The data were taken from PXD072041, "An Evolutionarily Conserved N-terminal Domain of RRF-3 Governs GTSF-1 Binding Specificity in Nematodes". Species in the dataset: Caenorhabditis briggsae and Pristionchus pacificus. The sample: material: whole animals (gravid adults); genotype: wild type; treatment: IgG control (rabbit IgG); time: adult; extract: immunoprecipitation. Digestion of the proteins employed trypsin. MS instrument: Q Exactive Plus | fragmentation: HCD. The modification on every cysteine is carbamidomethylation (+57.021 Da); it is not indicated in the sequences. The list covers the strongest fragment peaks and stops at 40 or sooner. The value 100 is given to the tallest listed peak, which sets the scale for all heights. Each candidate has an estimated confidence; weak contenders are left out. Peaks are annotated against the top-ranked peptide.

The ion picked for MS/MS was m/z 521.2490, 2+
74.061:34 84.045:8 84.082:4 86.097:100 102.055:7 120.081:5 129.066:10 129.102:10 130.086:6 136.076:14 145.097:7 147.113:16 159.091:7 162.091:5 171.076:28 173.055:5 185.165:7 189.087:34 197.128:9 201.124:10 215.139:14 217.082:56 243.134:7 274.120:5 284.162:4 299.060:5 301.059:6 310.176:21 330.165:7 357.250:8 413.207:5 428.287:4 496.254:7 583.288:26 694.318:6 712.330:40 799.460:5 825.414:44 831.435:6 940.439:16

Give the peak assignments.
147.113: y(1), 310.176: y(2), 496.254: y(3), 583.288: y(4), 712.330: y(5), 825.414: y(6), 413.207: y(6)^2+, 940.439: y(7), 217.082: b(2), 330.165: b(3), 129.102: y(1)-H2O, 130.086: y(1)-NH3, 694.318: y(5)-H2O, 74.061: a(1), 189.087: a(2), 215.139: IE-CO internal, 243.134: IE internal, 274.120: SW internal, 84.045: immonium E-H2O, 84.082: immonium K-NH3, 86.097: immonium L/I, 102.055: immonium E, 136.076: immonium Y, 159.091: immonium W

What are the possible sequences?
TDIESWYK [99%]